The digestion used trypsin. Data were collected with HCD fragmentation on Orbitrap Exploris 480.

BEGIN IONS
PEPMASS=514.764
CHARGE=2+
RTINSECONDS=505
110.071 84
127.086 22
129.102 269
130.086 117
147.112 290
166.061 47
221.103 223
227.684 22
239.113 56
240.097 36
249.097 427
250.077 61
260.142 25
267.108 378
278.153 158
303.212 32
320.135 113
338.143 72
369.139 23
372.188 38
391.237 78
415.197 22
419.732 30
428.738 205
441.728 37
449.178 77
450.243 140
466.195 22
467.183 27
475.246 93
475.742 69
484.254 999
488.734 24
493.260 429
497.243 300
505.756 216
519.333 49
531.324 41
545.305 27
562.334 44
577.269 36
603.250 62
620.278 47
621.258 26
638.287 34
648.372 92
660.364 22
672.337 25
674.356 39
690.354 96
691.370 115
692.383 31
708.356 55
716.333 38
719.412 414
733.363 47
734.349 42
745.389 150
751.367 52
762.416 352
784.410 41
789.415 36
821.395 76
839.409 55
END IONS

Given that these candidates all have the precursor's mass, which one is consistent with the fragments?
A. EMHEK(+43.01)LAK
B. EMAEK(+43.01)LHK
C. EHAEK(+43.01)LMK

C; EHAEK(+43.01)LMK.

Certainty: fairly high, 90%
Peak labels:
mz,ion
147.11,y(1)
278.15,y(2)
391.24,y(3)
562.33,y(4)
691.37,y(5)
762.42,y(6)
450.24,y(7)++
267.11,b(2)
338.14,b(3)
467.18,b(4)
638.29,b(5)
751.37,b(6)
129.10,y(1)-H2O
130.09,y(1)-NH3
260.14,y(2)-H2O
545.31,y(4)-NH3
674.36,y(5)-NH3
745.39,y(6)-NH3
441.73,y(7)-NH3++
249.10,b(2)-H2O
320.14,b(3)-H2O
449.18,b(4)-H2O
620.28,b(5)-H2O
621.26,b(5)-NH3
733.36,b(6)-H2O
734.35,b(6)-NH3
239.11,a(2)
505.76,precursor-H2O++
372.19,internal-AEK(+43.01)
110.07,H immonium